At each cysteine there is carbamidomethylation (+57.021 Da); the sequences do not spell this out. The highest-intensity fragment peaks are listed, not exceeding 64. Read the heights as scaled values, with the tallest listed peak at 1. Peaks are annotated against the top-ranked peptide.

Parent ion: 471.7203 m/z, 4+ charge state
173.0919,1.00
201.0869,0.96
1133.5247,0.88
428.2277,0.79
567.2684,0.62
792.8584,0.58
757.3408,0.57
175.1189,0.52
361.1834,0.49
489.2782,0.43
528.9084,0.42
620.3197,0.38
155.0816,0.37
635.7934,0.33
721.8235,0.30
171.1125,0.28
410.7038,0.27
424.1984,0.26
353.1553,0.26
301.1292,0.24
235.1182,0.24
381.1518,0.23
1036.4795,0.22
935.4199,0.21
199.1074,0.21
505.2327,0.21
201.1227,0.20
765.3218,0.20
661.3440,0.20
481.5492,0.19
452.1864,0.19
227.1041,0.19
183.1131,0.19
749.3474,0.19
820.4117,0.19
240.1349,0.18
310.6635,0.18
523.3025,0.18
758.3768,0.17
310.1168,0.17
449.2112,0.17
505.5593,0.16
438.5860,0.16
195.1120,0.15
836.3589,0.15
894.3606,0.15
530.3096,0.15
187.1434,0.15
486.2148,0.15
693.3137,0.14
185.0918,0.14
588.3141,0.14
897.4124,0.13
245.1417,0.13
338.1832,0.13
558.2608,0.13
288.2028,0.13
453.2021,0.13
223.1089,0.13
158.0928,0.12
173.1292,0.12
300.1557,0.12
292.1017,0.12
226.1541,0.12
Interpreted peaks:
mz,ion
158.0928,y1-NH3
171.1125,int. VA
173.0919,a2
175.1189,y1
199.1074,int. PT
201.0869,b2
235.1182,int. HP
245.1417,y4^2
300.1557,b3
310.1168,int. GDH
310.6635,y5^2
361.1834,y3
381.1518,int. AGDH
410.7038,y7^2
424.1984,y11^3
481.5492,y13^3
489.2782,y4
505.2327,y14^3
528.9084,y15^3
558.2608,y10-H2O^2
567.2684,y10^2
620.3197,y5
635.7934,y11^2
693.3137,y12^2
721.8235,y13^2
757.3408,y14^2
792.8584,y15^2
935.4199,y8
1036.4795,y9
1133.5247,y10
Peptide call: AEVAAGDHPTDAEMKGER
Confidence: firm, 99%
PTMs: none; Calculated mass: 1882.8479 Da; Precursor error: +2.2 ppm; Explained intensity: 63%; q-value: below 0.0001; From protein: Peptidyl-prolyl cis-trans isomerase FKBP4 (Fkbp4, P30416); Residues: 427-444; Precursor neutral mass: 1882.852 Da; Order not shown by the fragments: A1-E2, A12-E13, G16-E17

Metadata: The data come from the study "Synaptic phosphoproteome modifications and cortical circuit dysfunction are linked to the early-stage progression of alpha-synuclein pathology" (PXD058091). The biological source of the sample is Mus musculus. Conditions of this sample: strain: C57; material: sensorimotor cortex homogenate; treatment: alpha-synuclein preformed fibrils; time: 3 months post-injection; extract: phosphopeptide enrichment (PolyMAC). Proteins were digested with trypsin. Which instrument and fragmentation? Orbitrap Fusion Lumos and HCD.